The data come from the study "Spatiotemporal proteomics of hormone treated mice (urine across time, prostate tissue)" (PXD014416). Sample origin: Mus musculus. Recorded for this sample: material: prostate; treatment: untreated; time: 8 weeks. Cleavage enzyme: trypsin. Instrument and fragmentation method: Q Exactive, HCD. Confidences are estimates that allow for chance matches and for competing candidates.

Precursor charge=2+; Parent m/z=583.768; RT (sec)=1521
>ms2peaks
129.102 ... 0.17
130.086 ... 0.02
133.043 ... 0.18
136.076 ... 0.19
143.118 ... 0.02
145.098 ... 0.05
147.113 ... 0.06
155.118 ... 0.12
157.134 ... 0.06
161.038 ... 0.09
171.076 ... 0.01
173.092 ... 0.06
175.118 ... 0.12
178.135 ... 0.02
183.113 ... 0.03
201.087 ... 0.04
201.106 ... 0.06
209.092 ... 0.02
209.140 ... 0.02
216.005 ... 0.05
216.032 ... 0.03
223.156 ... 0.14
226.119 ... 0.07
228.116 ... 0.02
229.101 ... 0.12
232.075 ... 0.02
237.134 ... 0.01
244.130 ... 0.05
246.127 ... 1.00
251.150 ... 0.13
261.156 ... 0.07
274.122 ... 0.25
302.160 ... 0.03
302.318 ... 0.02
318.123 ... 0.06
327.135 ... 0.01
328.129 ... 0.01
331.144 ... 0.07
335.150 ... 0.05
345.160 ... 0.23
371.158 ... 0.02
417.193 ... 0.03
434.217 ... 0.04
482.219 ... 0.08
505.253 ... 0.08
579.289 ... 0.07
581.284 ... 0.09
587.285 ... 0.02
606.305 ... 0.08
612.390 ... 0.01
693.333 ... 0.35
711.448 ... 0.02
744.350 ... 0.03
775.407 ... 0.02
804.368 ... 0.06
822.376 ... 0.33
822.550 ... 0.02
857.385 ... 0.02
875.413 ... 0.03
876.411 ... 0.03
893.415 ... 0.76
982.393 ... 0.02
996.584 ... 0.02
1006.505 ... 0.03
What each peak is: y1 +R = 175.12, y2 +C[Carbamidomethyl] = 335.15, y3 +V = 434.22, y4 +A = 505.25, y5 +T = 606.31, y6 +S = 693.33, y7 +E = 822.38, y8 +A = 893.42, y9 +L = 1006.51, b2 +C[Carbamidomethyl]L = 274.12, b3 +A = 345.16, y2-NH3 = 318.12, y3-NH3 = 417.19, y7-H2O = 804.37, y8-H2O = 875.41, a1 = 133.04, a2 = 246.13, int TA-CO = 145.10, int TA = 173.09, int AE = 201.09, int AVC[Carbamidomethyl] = 331.14, y8-H2O 13C = 876.41
Peptide: C[Carbamidomethyl]LAESTAVC[Carbamidomethyl]R, probability 0.99
Modifications: carbamidomethylation on C1 and carbamidomethylation on C9 | Elemental formula: C45H79N15O17S2 | Backbone bonds with an ion: 9 of 9 | Protein match: Mucin-2 (Fcgbpl1, E9PVG8) | Location: 48-57 | Order not fixed by the main ion series: none